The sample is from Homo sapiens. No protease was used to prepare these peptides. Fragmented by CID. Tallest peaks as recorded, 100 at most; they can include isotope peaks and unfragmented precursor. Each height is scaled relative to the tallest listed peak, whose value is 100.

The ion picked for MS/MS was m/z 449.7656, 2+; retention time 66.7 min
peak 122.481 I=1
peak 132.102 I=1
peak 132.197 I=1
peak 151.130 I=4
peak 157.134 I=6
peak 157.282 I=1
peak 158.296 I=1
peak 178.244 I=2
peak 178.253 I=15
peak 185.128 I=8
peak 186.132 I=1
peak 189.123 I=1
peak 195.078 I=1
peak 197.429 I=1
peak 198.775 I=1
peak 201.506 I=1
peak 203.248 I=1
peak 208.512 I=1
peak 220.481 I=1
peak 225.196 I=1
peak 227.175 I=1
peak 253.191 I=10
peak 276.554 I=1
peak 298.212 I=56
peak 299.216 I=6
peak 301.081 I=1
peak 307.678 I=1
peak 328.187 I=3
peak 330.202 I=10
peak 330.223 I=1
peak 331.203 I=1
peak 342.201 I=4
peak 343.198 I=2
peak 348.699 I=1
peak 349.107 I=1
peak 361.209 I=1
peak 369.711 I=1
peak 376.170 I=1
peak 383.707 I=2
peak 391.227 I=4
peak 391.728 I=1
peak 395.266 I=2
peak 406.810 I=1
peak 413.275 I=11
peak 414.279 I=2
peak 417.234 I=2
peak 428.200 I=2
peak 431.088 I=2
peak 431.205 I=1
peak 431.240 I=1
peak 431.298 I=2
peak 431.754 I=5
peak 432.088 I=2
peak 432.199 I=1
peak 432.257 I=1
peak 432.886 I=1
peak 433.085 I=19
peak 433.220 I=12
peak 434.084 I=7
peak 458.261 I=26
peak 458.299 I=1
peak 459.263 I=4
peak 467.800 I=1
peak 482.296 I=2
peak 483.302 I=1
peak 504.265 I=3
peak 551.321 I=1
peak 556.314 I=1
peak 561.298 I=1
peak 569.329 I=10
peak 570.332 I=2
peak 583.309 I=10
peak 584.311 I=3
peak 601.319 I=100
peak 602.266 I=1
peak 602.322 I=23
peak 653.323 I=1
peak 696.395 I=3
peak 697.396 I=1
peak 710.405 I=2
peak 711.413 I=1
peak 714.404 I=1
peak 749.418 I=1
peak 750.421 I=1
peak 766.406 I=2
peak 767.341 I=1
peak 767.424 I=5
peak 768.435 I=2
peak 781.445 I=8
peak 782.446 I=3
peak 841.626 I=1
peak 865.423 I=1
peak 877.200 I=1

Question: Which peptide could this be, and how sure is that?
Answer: {"ALLPSSPTL": "99%"}

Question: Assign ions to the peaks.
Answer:
- y1 +L, 132.102
- y3 +PT, 330.202
- y4 +S, 417.234
- y5 +S, 504.265
- y6 +P, 601.319
- y7 +L, 714.404
- b2 +AL, 185.128
- b3 +L, 298.212
- b4 +P, 395.266
- b5 +S, 482.296
- b6 +S, 569.329
- b8 +PT, 767.424
- y6-H2O, 583.309
- y7-H2O, 696.395
- b6-H2O, 551.321
- b8-H2O, 749.418
- a2, 157.134
- b2 isotope, 186.132
- b3 isotope, 299.216
- y3 isotope, 331.203
- b5 isotope, 483.302
- b6 isotope, 570.332
- y6-H2O isotope, 584.311
- y6 isotope, 602.322
- y7-H2O isotope, 697.396
- b8 isotope, 768.435
Further peaks fit a co-eluting peptide: LLDVPTAAV, 2+, precursor 449.77. Ions: y2 189.123, b2 227.175, b3 342.201, y4 361.209, y5 458.261, b7 710.405, b8 781.445